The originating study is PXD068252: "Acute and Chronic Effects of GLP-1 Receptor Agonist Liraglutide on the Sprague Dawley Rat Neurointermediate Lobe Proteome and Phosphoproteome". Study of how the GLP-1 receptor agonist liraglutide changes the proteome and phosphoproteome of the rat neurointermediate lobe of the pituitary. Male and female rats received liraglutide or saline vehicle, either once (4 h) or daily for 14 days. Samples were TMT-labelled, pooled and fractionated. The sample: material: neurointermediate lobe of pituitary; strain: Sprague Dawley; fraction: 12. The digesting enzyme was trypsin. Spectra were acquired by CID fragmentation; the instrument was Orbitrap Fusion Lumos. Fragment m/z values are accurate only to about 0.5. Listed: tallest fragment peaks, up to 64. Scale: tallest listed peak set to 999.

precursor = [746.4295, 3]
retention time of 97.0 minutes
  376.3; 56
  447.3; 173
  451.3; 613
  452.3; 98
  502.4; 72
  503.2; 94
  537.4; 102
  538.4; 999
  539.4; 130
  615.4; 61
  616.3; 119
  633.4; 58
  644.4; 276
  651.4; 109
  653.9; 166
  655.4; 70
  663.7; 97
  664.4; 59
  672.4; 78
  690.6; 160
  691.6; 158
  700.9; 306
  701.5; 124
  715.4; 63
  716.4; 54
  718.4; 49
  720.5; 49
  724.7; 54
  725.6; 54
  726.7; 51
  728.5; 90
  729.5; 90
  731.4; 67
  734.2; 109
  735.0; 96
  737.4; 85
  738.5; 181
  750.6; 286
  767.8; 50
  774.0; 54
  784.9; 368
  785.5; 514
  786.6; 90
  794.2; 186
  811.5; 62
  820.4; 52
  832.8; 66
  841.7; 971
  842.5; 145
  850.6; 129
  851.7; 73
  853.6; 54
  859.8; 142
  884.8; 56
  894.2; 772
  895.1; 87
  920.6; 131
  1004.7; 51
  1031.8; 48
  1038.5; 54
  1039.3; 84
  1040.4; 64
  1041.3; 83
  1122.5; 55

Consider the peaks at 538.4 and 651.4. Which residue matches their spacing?
The residue mass of leucine or isoleucine (L/I) is 113.1, which matches the gap of 113.0.

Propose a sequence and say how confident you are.
#1 [TMTpro]-AAPQLPM[Oxidation]EELVSLSK[TMTpro] [almost certain]

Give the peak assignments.
538.4 y2, 841.7 b13-H2O²⁺, 894.2 b14²⁺, 451.3 y1, 785.5 b5, 784.9 b12-H2O²⁺, 700.9 b10²⁺, 750.6 b11²⁺, 644.4 b9²⁺ or a4, 794.2 b12²⁺, 738.5 y4, 447.3 b2, 539.4 y2 isotope, 850.6 b13²⁺, 651.4 y3, 452.3 y1 isotope, 786.6 b5 isotope, 672.4 b4, 655.4 b4-NH3, 633.4 y3-H2O, 376.3 b1, 720.5 y4-H2O

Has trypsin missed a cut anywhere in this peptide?
None were missed.

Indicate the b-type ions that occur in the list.
b1, b2, b4, b5, b10, b11, b12, b13 and b14.

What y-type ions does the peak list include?
y1, y2, y3 and y4.

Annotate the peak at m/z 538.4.
Ion: y2. m/z: 538.4. Corresponds to the last 2 residues (SK), charge 1+.